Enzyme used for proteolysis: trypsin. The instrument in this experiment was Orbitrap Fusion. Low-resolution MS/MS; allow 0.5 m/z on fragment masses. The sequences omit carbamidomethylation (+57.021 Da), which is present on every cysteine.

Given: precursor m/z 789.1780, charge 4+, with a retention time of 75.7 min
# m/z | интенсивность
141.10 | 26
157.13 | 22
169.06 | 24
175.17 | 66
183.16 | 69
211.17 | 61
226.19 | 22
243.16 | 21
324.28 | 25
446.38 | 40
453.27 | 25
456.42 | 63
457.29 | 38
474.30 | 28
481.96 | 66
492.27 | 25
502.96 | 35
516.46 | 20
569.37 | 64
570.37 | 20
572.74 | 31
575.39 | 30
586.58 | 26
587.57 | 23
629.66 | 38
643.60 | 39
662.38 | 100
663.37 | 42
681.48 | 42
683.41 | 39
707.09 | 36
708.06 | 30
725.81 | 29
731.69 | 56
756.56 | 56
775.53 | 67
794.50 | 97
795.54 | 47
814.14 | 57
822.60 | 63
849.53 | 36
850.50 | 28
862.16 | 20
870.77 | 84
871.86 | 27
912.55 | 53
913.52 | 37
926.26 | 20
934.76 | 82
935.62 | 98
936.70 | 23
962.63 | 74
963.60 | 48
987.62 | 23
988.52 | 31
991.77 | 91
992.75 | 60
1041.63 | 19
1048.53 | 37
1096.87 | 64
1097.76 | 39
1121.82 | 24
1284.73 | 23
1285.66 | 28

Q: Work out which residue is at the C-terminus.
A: Arginine, written R.

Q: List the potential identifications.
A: {"IADRLPKPAPLLELDVQNEEHLSTLADR": 0.99}

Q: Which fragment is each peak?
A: y1 at 175.17 | y4 at 474.30 | y5 at 575.39 | y6 at 662.38 | y7 at 775.53 | y8 at 912.55 | y9 at 1041.63 | y11 at 1284.73 | y12 2+ at 707.09 | y13 2+ at 756.56 | y14 2+ at 814.14 | y15 2+ at 870.77 | y17 2+ at 991.77 | y19 2+ at 1096.87 | y19 3+ at 731.69 | b4 at 456.42 | b5 at 569.37 | b7 at 794.50 | b8 2+ at 446.38 | b9 at 962.63 | b9 2+ at 481.96 | b12 2+ at 643.60 | b17 2+ at 935.62 | b20 2+ at 1121.82 | a2 or y1-H2O at 157.13 | b5 isotope at 570.37 | y6 isotope at 663.37 | b7 isotope at 795.54 | y8 isotope at 913.52 | b9 isotope at 963.60

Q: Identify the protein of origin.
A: Enoyl-[acyl-carrier-protein] reductase [NADH] (inhA, P42829), residues 50 to 77.

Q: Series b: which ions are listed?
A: b4, b5, b7, b8, b9, b12, b17 and b20.

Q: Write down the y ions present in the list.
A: y1, y4, y5, y6, y7, y8, y9, y11, y12, y13, y14, y15, y17 and y19.